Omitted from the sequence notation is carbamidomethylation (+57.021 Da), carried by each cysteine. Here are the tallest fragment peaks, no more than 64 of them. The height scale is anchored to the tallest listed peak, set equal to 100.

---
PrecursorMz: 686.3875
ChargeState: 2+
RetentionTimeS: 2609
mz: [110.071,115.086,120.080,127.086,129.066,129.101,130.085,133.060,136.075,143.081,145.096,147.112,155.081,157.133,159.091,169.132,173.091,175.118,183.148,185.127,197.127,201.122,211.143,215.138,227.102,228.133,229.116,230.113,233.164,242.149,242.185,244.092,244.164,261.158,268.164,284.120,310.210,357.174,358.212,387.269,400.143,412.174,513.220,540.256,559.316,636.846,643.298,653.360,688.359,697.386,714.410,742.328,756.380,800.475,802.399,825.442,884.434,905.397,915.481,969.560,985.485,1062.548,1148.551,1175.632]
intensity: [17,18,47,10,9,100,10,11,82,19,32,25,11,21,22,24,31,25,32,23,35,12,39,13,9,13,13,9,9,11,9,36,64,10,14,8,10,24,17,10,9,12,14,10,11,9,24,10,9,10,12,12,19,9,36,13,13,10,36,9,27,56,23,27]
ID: VPLFINEGDVLR
Reliability: secure, 99%
Molecular formula: C63H102N16O18; Monoisotopic mass: 1370.7558 Da; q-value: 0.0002; Order not fixed by the main ion series: G8-D9, V10-L11
Ion assignments: Imm-F = 120.080, a2 = 169.132, y1 = 175.118, b2 = 197.127, b3 = 310.210, internal-INE = 357.174, internal-PLF = 358.212, y3 = 387.269, y5 = 559.316, y11++ = 636.846, y6 = 688.359, y7 = 802.399, y8 = 915.481, b9 = 985.485, y9 = 1062.548, y10 = 1175.632

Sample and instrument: Ex vivo fecal microbiota cultured with drugs; proteins trypsin-digested; label-free nanoLC-MS/MS on C18 tip column, 1 h gradient, Orbitrap Exploris 480, DDA top-15 HCD. Sample details: organism: human gut metagenome; material: feces (ex vivo cultured gut microbiota). Enzyme used for proteolysis: trypsin. Instrument = Orbitrap Exploris 480; fragmentation = HCD.